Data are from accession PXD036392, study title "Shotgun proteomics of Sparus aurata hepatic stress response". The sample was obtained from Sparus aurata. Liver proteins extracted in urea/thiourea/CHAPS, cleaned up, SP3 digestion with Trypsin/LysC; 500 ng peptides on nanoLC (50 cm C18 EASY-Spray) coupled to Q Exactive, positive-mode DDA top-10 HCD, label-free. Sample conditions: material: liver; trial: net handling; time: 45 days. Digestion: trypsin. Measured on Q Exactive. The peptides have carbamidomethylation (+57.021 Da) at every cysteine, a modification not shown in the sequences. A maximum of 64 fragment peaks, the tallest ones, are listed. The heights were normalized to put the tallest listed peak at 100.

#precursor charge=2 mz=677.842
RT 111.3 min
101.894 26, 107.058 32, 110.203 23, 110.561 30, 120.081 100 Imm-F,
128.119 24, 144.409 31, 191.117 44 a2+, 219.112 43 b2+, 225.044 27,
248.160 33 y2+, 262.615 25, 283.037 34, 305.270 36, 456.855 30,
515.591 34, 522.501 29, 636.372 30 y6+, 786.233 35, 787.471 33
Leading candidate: AFEQGWGFALTK
Conf.: 90%
Could also be: n/a
Modifications: none
Chemical formula: C65H91N15O17
Share of listed intensity explained: 36%
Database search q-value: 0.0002
Observed mass: 1353.669 Da